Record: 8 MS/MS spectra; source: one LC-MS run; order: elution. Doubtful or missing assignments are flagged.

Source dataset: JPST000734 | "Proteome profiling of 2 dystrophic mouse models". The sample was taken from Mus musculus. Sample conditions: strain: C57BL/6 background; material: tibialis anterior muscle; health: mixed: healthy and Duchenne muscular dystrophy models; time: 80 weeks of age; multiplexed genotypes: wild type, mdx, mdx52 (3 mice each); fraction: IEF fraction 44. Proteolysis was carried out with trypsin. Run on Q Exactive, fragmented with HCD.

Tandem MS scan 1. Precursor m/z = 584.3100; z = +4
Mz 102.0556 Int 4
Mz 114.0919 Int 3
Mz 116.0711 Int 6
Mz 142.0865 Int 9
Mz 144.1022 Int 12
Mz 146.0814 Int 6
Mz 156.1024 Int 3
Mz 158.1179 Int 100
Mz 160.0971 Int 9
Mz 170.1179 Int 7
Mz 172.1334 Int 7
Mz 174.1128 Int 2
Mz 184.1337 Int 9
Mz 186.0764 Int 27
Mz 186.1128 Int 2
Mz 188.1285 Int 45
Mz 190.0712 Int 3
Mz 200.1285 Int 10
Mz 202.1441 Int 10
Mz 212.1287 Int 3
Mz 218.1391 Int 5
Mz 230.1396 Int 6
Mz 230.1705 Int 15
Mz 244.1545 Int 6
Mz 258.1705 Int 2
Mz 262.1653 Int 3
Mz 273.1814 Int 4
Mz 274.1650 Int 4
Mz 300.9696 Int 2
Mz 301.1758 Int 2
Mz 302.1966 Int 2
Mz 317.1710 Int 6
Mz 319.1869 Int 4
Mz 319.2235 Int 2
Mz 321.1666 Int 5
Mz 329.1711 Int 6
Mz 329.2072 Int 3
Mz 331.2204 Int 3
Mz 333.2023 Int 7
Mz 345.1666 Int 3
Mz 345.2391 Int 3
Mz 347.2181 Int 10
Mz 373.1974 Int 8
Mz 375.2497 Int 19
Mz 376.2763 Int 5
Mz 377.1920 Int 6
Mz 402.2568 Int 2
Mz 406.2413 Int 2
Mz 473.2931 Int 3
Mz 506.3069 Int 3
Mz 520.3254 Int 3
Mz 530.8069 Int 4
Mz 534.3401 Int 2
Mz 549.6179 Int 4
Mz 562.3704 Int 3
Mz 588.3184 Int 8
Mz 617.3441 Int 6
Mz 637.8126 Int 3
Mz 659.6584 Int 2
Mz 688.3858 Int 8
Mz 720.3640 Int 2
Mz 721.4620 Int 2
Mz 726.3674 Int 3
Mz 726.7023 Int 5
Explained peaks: 376.2763 (y1) | 520.3254 (y3) | 617.3441 (y4) | 688.3858 (y5) | 637.8126 (y10 2+) | 331.2204 (b1) | 402.2568 (b2) | 473.2931 (b3) | 588.3184 (b4) | 530.8069 (b6 2+) | 406.2413 (b7 3+) | 549.6179 (b11 3+) | 102.0556 (Imm-E) | 230.1705 (whole tag)
Peptide candidates:
1. [+229.1629]-TAADK[+229.1629]DRGEEDAD[-18.0106]GSK[+229.1629] - very low

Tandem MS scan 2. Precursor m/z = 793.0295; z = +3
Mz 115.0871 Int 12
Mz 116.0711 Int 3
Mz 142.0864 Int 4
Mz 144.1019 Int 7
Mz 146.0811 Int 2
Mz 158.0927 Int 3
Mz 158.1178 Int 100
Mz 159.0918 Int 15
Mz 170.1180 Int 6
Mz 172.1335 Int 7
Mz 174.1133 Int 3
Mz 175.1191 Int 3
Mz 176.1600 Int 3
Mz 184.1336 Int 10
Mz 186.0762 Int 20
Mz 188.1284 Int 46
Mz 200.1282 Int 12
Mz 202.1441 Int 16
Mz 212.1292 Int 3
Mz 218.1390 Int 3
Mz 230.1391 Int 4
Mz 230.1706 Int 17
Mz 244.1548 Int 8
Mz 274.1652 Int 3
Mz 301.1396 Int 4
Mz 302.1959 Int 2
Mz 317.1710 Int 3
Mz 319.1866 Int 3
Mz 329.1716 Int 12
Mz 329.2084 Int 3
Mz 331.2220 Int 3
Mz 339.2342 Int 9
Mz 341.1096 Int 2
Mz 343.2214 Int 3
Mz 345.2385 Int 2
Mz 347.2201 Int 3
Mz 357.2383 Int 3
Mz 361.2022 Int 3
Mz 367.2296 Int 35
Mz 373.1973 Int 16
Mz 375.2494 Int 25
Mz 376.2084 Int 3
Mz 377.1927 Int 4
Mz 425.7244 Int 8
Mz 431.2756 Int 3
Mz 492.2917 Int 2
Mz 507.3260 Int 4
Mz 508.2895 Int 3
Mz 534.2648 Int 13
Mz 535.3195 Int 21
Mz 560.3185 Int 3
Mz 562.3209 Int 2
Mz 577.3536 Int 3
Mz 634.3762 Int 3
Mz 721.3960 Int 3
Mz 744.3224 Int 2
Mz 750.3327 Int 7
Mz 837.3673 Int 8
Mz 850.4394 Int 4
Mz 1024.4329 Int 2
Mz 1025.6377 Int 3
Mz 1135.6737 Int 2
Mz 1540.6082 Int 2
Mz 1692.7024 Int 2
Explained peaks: 175.1191 (y1) | 534.2648 (y6) | 750.3327 (y8) | 837.3673 (y9) | 367.2296 (b1) | 535.3195 (b3) | 721.3960 (b4) | 361.2022 (b4 2+) | 850.4394 (b5) | 425.7244 (b5 2+) | 158.0927 (y1-NH3) | 339.2342 (a1) | 507.3260 (a3) | 159.0918 (Imm-W) | 230.1706 (whole tag)
Peptide candidates:
1. [+229.1629]-HPAWESRSGDGESSEGGSSAR selected as M+2 - medium

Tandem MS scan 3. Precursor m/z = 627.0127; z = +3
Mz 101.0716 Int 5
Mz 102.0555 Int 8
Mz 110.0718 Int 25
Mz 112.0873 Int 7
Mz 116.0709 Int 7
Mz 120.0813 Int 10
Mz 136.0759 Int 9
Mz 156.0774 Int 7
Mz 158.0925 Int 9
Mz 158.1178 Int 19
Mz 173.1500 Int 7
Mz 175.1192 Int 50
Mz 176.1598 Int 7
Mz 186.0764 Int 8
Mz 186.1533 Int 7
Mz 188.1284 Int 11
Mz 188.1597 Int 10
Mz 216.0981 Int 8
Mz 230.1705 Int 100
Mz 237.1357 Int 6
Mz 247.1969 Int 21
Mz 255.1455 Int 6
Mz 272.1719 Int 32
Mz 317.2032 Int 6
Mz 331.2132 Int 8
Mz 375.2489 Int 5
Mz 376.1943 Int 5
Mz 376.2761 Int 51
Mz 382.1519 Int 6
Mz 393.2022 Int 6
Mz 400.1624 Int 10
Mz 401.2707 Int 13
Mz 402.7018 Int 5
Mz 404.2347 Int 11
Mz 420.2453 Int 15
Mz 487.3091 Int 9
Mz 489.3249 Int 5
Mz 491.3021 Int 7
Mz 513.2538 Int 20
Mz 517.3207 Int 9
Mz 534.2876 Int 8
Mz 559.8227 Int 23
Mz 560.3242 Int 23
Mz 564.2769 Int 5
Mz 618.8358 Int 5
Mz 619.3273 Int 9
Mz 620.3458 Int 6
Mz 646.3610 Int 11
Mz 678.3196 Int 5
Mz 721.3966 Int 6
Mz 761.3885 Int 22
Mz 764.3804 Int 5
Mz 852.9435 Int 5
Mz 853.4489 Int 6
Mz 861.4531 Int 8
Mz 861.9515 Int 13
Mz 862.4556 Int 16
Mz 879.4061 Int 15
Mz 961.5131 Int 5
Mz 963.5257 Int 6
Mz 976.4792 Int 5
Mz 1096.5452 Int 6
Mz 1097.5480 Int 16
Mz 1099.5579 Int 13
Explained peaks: 175.1192 (y1) | 331.2132 (y3 2+) | 559.8227 (y7 2+) | 317.2032 (b1) | 404.2347 (b2) | 517.3207 (b3) | 646.3610 (b4) | 761.3885 (b5) | 976.4792 (b7) | 158.0925 (y1-NH3) | 489.3249 (a3) | 101.0716 (Imm-Q) | 102.0555 (Imm-E) | 112.0873 (Imm-R-NH3) | 230.1705 (whole tag) | 560.3242 (y7 2+ isotope)
Peptide candidates:
1. [+229.1629]-SSLEDSQIEK[+229.1629]ER - high
Calculated mass: 1878.0100 Da
Intensity explained: 37%

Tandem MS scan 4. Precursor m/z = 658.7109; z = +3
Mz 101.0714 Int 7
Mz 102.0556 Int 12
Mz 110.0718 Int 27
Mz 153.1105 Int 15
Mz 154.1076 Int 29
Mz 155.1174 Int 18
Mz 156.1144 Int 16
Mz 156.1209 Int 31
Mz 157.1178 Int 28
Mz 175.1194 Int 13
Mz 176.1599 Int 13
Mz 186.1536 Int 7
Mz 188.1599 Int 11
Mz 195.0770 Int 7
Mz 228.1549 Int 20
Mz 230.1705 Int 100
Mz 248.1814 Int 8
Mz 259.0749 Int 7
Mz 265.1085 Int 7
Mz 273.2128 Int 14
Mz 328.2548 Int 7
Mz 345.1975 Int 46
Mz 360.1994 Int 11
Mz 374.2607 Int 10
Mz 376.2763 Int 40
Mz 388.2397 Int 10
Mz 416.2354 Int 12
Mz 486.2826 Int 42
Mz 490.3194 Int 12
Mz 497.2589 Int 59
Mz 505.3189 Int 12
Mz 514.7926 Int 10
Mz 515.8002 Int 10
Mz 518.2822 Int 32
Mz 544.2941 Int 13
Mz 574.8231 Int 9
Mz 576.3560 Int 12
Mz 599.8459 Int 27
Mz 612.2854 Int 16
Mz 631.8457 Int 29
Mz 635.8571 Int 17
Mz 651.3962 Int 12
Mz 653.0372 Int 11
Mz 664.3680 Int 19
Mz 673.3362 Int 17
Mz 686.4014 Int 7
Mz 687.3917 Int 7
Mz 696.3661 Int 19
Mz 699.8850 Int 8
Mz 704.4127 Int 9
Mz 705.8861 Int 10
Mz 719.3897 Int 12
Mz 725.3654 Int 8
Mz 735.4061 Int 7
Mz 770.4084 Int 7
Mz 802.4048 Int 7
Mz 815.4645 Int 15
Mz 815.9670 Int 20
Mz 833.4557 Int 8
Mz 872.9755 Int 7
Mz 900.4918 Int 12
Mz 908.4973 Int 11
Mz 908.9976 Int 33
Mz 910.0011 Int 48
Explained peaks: nothing assigned
Peptide candidates: no reliable match

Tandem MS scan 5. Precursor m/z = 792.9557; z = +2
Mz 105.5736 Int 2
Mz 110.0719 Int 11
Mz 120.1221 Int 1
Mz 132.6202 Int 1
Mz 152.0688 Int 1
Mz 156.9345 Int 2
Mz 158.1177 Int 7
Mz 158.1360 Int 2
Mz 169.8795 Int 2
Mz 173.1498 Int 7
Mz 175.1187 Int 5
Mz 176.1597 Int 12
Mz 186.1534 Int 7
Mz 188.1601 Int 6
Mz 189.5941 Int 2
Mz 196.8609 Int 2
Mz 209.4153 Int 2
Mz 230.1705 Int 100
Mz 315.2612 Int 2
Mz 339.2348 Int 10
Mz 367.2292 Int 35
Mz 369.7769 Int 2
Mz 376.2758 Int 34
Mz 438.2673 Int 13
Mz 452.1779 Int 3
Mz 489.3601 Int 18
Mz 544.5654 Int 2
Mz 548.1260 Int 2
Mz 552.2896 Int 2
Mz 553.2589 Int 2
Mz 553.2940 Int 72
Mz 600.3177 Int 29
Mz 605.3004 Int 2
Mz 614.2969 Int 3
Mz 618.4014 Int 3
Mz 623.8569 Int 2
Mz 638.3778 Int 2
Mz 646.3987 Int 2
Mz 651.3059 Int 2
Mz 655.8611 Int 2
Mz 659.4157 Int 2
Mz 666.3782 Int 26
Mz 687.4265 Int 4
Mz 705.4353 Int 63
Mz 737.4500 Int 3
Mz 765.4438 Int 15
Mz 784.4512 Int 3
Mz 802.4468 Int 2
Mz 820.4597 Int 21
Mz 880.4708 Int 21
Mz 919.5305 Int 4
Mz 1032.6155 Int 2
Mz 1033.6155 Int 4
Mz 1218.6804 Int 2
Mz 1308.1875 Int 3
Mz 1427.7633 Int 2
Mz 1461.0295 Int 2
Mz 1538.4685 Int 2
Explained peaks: 376.2758 (y1) | 489.3601 (y2) | 618.4014 (y3) | 705.4353 (y4) | 820.4597 (y5) | 919.5305 (y6) | 1032.6155 (y7) | 1218.6804 (y9) | 367.2292 (b1) | 438.2673 (b2) | 553.2940 (b3) | 666.3782 (b4) | 765.4438 (b5) | 880.4708 (b6) | 687.4265 (y4-H2O) | 802.4468 (y5-H2O) | 339.2348 (a1) | 737.4500 (a5) | 110.0719 (Imm-H) | 230.1705 (whole tag)
Peptide candidates:
1. [+229.1629]-HADLVN[+0.9840]SELK[+229.1629] - high
Calculated mass: 1583.8925 Da
Intensity explained: 77%

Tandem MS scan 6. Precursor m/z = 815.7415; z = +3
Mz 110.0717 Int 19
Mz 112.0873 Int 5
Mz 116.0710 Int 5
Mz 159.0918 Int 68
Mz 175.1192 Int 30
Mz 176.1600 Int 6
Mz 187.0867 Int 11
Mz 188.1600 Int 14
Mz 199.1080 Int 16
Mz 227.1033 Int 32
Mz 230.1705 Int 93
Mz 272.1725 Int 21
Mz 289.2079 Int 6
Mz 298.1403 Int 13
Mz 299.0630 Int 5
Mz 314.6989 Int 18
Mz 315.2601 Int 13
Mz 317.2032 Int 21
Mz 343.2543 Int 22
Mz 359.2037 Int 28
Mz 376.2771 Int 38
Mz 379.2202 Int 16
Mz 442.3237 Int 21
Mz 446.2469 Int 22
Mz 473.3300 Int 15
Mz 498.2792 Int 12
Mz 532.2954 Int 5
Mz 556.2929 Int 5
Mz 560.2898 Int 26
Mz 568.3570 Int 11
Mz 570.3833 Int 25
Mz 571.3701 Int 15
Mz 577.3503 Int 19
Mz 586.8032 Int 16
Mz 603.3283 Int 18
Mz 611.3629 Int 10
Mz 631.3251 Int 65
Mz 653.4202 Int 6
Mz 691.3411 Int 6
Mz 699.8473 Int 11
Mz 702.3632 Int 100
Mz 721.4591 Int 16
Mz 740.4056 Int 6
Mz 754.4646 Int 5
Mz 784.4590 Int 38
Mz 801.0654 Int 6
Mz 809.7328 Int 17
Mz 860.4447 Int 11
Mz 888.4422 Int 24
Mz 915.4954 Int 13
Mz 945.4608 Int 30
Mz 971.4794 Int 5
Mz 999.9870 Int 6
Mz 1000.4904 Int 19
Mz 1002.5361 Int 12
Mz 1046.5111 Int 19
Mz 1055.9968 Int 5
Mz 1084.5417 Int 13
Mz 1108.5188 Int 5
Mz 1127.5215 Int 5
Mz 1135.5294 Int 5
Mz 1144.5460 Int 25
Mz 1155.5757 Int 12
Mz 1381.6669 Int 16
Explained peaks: 175.1192 (y1) | 272.1725 (y2) | 359.2037 (y3) | 314.6989 (y5 2+) | 379.2202 (y6 2+) | 586.8032 (y10 2+) | 699.8473 (y12 2+) | 971.4794 (y18 2+) | 999.9870 (y19 2+) | 317.2032 (b1) | 446.2469 (b2) | 560.2898 (b4) | 631.3251 (b5) | 702.3632 (b6) | 888.4422 (b7) | 945.4608 (b8) | 1046.5111 (b9) | 498.2792 (y4-NH3) | 611.3629 (y5-NH3) | 740.4056 (y6-NH3) | 1084.5417 (y9-NH3) | 1155.5757 (y10-NH3) | 1381.6669 (y12-NH3) | 691.3411 (y12-NH3 2+) | 1055.9968 (y20-NH3 2+) | 289.2079 (a1) | 532.2954 (a4) | 603.3283 (a5) | 860.4447 (a7) | 809.7328 (parent-NH3 3+) | 199.1080 (TP internal) | 227.1033 (PE internal) | 298.1403 (PEA internal) | 112.0873 (Imm-R-NH3) | 159.0918 (Imm-W) | 230.1705 (whole tag) | 1000.4904 (y19 2+ isotope)
Peptide candidates:
1. [+229.1629]-SEGGAAWGTPEASQEELRSPR selected as M+1 - high
Calculated mass: 2443.1931 Da
Intensity explained: 69%

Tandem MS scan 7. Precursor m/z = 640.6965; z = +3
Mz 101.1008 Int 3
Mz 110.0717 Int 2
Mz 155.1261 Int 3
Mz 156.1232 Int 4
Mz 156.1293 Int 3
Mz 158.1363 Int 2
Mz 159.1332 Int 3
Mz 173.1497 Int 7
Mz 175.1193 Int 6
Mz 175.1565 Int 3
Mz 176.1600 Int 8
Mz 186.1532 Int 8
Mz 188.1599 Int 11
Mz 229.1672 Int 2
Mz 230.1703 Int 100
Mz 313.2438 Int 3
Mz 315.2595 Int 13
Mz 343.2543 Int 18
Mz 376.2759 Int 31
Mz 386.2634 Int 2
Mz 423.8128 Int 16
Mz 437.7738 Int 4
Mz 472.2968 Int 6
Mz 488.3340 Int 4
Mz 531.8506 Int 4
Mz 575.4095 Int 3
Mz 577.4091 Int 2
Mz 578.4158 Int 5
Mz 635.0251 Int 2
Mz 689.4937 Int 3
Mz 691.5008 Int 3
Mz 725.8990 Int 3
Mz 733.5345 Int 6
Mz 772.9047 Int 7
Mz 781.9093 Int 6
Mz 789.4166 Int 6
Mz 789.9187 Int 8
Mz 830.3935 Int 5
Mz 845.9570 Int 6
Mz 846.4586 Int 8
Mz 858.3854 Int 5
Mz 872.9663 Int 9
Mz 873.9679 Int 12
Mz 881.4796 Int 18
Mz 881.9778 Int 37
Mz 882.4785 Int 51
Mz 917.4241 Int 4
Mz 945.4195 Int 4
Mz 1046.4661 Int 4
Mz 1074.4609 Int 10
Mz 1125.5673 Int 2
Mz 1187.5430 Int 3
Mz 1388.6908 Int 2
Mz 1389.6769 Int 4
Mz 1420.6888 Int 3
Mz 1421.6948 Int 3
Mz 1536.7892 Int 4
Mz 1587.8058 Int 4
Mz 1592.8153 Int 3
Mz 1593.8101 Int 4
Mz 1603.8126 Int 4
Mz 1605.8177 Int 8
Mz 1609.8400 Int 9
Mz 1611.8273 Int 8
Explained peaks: 376.2759 (y1) | 733.5345 (y2) | 423.8128 (y3 2+) | 488.3340 (y4 2+) | 531.8506 (y5 2+) | 789.4166 (y9 2+) | 343.2543 (b1) | 472.2968 (b2) | 858.3854 (b5) | 945.4195 (b6) | 1074.4609 (b7) | 1187.5430 (b8) | 772.9047 (b9 2+) | 315.2595 (a1) | 830.3935 (a5) | 917.4241 (a6) | 1046.4661 (a7) | 635.0251 (parent-NH3 3+) | 230.1703 (whole tag) | 789.9187 (y9 2+ isotope)
Peptide candidates:
1. [+229.1629]-LED[-18.0106]EC[+57.0215]SELK[+229.1629]K[+229.1629] - medium
2. [+229.1629]-LEDE[-18.0106]C[+57.0215]SELK[+229.1629]K[+229.1629] - very low
The site of the modification is ambiguous.

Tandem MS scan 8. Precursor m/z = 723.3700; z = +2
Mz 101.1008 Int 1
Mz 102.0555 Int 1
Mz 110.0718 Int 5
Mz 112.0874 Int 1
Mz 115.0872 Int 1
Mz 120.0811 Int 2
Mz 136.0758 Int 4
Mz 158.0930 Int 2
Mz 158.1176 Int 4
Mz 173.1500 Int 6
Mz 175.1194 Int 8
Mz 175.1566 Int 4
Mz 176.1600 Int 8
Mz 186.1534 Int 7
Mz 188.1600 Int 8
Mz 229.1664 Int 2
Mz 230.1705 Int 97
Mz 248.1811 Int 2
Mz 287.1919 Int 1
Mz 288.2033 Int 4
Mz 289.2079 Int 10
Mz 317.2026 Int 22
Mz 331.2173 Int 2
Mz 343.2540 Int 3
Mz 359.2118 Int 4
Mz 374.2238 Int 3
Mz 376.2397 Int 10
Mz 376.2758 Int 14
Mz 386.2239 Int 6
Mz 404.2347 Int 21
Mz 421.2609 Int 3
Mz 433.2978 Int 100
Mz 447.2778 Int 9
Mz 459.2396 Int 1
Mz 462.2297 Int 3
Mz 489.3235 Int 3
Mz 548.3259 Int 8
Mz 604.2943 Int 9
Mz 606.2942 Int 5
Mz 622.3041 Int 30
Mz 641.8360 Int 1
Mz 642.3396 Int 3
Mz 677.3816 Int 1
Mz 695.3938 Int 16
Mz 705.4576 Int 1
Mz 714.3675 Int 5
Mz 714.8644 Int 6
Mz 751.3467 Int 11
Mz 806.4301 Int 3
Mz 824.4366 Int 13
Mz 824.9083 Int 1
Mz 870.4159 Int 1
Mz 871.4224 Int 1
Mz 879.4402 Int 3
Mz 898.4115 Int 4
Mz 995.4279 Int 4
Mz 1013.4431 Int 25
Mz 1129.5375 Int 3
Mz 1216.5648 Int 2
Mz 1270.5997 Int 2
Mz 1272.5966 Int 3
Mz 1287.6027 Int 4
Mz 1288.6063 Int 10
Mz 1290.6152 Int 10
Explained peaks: 376.2758 (y1) | 433.2978 (y2) | 548.3259 (y3) | 695.3938 (y4) | 824.4366 (y5) | 1129.5375 (y7) | 317.2026 (b1) | 404.2347 (b2) | 622.3041 (b3) | 751.3467 (b4) | 898.4115 (b5) | 1013.4431 (b6) | 677.3816 (y4-H2O) | 806.4301 (y5-H2O) | 386.2239 (b2-H2O) | 604.2943 (b3-H2O) | 995.4279 (b6-H2O) | 289.2079 (a1) | 376.2397 (a2) | 870.4159 (a5) | 714.3675 (parent-H2O 2+) | 102.0555 (Imm-E) | 120.0811 (Imm-F) | 230.1705 (whole tag) | 714.8644 (parent-H2O 2+ isotope) | 871.4224 (a5 isotope)
Peptide candidates:
1. [+229.1629]-SSW[+31.9898]EFDGK[+229.1629] - fairly high
Calculated mass: 1444.7240 Da
Intensity explained: 74%